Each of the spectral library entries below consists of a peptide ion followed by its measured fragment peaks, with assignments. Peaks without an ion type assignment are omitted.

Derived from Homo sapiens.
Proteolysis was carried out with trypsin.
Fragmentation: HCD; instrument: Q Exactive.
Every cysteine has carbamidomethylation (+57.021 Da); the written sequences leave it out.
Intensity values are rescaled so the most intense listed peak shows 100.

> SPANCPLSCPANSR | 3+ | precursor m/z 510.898
(133.0430,47) <immonium C(cam)>
(157.0968,6) <a2>
(158.0918,15) <y1-NH3>
(175.1189,28) <y1>
(185.0920,4) <b2>
(245.1225,4) <y2-NH3>
(256.1274,4) <b3>
(262.1499,4) <y2>
(264.1335,5) <y5-NH3(2+)>
(272.6450,14) <y5(2+)>
(283.1396,16) <int. PAN>
(352.1618,4) <b4-H2O>
(370.1737,12) <b4>
(376.1953,10) <y3>
(443.1718,5) <int. PANC>
(447.2307,25) <y4>
(527.2579,6) <y5-NH3>
(530.2025,50) <b5>
(544.2837,100) <y5>
(626.2952,8) <int. PLSCPA>
(627.2459,4) <b6>
(704.3094,11) <y6>
(791.3575,29) <y7>
How sure: 99%

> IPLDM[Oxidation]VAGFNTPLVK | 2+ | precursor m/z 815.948
(120.0808,60) <immonium F>
(129.1028,27) <y1-H2O>
(130.0862,18) <y1-NH3>
(147.1132,33) <y1>
(183.1491,100) <a2>
(201.1227,6) <int. LD-CO>
(211.1441,76) <b2>
(216.0978,13) <int. NT>
(229.1162,14) <int. LD>
(246.1813,29) <y2>
(247.1085,5) <int. M[Oxidation]V>
(263.0686,14) <int. DM[Oxidation]>
(310.2118,15) <int. PLV>
(326.1709,46) <int. PLD>
(362.1375,6) <int. DM[Oxidation]V>
(376.1529,7) <int. LDM[Oxidation]>
(439.2514,6) <b4>
(456.3185,66) <y4>
(473.2078,30) <int. PLDM[Oxidation]>
(557.3621,7) <y5>
(572.2724,20) <int. PLDM[Oxidation]V>
(586.2894,8) <b5>
(643.3101,4) <int. PLDM[Oxidation]VA>
(671.4094,6) <y6>
(685.3582,4) <b6>
(756.3840,6) <b7>
(813.4049,5) <b8>
(875.4957,28) <y8>
(946.5297,41) <y9>
(1045.6002,8) <y10>
(1157.5481,5) <b11-H2O>
(1307.6521,7) <y12>
(1356.7502,5) <y13-CH4SO>
(1357.7448,5) <y13-CH4SO isotope>
How sure: 99%